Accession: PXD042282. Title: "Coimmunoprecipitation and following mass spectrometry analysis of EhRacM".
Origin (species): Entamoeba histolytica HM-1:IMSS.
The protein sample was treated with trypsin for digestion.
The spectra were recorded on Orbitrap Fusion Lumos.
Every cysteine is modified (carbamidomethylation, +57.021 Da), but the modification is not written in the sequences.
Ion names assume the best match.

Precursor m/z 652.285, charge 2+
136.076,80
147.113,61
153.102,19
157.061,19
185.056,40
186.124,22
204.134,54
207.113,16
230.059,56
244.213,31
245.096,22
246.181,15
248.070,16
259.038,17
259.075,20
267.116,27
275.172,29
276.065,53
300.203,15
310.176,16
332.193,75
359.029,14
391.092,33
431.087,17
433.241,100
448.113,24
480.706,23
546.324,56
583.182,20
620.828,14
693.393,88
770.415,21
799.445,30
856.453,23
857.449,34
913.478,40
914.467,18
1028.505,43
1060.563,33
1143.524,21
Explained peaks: 147.113 y1 +K, 204.134 y2 +G, 275.172 y3 +A, 332.193 y4 +G, 433.241 y5 +T, 546.324 y6 +L, 693.393 y7 +F, 856.453 y8 +Y, 913.478 y9 +G, 1028.505 y10 +D, 1143.524 y11 +D, 276.065 b2 +CD, 391.092 b3 +D, 448.113 b4 +G, 186.124 y2-H2O, 248.070 a2, 136.076 immonium Y
Peptide call: CDDGYFLTGAGK 99%
Mods: only the fixed ones; Formula: C56H82N14O20S; Theoretical neutral mass: 1302.5551 Da; Share of listed intensity explained: 60%; Bond coverage: 11 of 11; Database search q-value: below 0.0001; Protein match: Gal/GalNAc lectin subunit Igl2 (EHI_065330, C4M6L0); Residues: 302-313; Observed mass: 1302.555 Da